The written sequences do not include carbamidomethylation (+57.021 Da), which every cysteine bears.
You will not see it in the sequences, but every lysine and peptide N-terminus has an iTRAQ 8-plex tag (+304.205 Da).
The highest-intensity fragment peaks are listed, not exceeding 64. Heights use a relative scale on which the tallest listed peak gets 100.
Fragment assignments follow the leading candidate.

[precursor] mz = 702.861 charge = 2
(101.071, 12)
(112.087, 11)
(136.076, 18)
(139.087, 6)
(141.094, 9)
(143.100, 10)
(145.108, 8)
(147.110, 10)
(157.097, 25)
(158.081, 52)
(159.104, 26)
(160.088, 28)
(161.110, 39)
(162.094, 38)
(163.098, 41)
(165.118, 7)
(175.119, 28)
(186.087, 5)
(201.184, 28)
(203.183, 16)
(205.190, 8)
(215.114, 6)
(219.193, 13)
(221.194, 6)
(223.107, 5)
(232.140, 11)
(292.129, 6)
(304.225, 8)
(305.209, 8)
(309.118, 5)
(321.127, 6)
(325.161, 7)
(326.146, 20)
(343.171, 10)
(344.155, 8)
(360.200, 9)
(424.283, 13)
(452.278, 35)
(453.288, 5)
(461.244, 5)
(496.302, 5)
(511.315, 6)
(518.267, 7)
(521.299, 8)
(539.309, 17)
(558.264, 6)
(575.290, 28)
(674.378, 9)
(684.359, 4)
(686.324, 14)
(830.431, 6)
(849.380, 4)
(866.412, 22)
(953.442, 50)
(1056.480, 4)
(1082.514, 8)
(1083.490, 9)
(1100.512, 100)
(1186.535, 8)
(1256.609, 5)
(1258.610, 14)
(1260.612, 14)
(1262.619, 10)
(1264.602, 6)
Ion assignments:
imm. Q	101.07
imm. R-NH3	112.09
imm. Y	136.08
y_1	175.12
y_2-NH3	215.11
y_2	232.14
y_3-NH3	343.17
int. QGGT	344.16
y_3	360.20
a_1	424.28
b_1	452.28
y_4	461.24
a_2	511.32
y_5	518.27
b_2-H2O	521.30
b_2	539.31
y_6-NH3	558.26
y_6	575.29
a_3	674.38
b_3-H2O	684.36
y_7-NH3	686.32
b_4	830.43
y_8-NH3	849.38
y_8	866.41
y_9	953.44
ID: FSYQGGTQGR [firm, 99%]
Monoisotopic mass: 1403.7100 Da
Matched intensity: 36%
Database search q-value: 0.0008
Protein match: Serine/threonine-protein phosphatase (PHATRDRAFT_50645, B7FRF1)
Position in protein: 315-324
Precursor neutral mass: 1403.707 Da

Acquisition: The sample comes from Phaeodactylum tricornutum. Experimental condition: material: cells. The protein sample was treated with trypsin for digestion. Instrument of acquisition: LTQ Orbitrap Velos.